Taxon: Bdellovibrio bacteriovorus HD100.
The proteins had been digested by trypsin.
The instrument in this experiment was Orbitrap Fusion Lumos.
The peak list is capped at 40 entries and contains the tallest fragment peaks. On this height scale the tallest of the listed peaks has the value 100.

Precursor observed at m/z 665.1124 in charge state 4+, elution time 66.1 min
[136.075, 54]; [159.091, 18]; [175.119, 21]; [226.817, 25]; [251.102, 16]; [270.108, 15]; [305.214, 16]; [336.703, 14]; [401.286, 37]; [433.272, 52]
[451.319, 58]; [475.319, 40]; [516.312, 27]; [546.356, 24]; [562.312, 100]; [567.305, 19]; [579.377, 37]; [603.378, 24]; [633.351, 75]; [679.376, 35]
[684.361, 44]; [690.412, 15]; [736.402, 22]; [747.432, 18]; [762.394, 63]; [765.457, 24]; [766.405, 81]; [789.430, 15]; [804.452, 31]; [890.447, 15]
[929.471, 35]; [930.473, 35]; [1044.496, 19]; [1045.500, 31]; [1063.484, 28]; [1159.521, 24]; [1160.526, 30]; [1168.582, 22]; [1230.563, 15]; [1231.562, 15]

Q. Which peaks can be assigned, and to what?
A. immonium W at 159.09, internal GPD at 270.11, intact tag at 305.21, y1 at 451.32, b2 at 475.32, b3 at 546.36, y2 at 579.38, b4 at 603.38, b5 at 690.41, y10++ at 736.40, b6 at 747.43, y3 at 765.46, b7 at 804.45, b17++ at 890.45

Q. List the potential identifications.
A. (+304.21)-GLAGSGGPDGITGPHSNIWQK(+304.21)
Match probability: 0.99
Could also be: -
Likely also present: (+304.21)-QEAEADDYSYDLLR/3 at m/z 664.65, with y1 at 175.12, y3 at 401.29, y4 at 516.31, b2 at 562.31, b3 at 633.35, y5 at 679.38, b4 at 762.39, y6 at 766.41, y7 at 929.47, y8 at 1044.50, b7 at 1063.48, y9 at 1159.52, y10 at 1230.56